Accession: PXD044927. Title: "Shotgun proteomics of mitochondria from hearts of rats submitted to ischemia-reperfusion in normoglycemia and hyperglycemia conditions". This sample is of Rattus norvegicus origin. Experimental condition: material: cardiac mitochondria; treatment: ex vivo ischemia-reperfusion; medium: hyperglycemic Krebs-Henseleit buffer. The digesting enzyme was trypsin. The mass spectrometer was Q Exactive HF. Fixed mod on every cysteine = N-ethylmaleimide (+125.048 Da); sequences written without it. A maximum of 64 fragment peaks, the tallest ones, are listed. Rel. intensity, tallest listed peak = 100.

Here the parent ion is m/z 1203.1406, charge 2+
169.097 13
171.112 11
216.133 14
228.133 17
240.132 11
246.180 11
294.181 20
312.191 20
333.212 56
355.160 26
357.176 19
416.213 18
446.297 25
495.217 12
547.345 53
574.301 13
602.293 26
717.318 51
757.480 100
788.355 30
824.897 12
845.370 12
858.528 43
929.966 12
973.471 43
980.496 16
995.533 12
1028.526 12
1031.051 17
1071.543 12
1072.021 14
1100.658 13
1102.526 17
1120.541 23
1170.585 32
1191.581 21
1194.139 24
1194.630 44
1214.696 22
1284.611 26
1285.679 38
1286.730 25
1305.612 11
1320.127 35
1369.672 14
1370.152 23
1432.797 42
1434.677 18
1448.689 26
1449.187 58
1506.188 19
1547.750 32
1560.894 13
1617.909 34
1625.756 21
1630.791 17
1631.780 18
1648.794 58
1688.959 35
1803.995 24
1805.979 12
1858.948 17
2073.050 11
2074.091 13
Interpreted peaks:
| m/z | ion |
|---|---|
| 216.133 | b2+ |
| 246.180 | y2+ |
| 294.181 | internal ITP-H2O |
| 312.191 | internal ITP |
| 333.212 | y3+ |
| 357.176 | internal NEI |
| 416.213 | b4+ |
| 446.297 | y4+ |
| 547.345 | y5+ |
| 574.301 | a5+ |
| 602.293 | b5+ |
| 717.318 | b6+ |
| 757.480 | y7+ |
| 788.355 | b7+ |
| 824.897 | b15++ |
| 845.370 | b8+ |
| 858.528 | y8+ |
| 929.966 | b17++ |
| 973.471 | b9+ |
| 980.496 | b18++ |
| 995.533 | y18++ |
| 1028.526 | b19-NH3++ |
| 1031.051 | y19++ |
| 1071.543 | b20-H2O++ |
| 1072.021 | b20-NH3++ |
| 1100.658 | y10+ |
| 1102.526 | b10-H2O+ |
| 1120.541 | b10+ |
| 1191.581 | b11+ |
| 1194.139 | prec-H2O++ |
| 1194.630 | prec-NH3++ |
| 1214.696 | y11+ |
| 1305.612 | b12+ |
| 1432.797 | y13+ |
| 1434.677 | b13+ |
| 1547.750 | b14+ |
| 1560.894 | y14+ |
| 1617.909 | y15+ |
| 1630.791 | b15-H2O+ |
| 1631.780 | b15-NH3+ |
| 1648.794 | b15+ |
| 1688.959 | y16+ |
| 1803.995 | y17+ |
| 1858.948 | b17+ |
| 2073.050 | b19+ |
Ranking:
  SKEAWDAGKFANEITPITISVK 99%
Modified residues: none
Theoretical neutral mass: 2404.2638 Da
Error: +1.2 ppm
Explained intensity: 73%
Organism: Rattus norvegicus
Precursor neutral mass: 2404.267 Da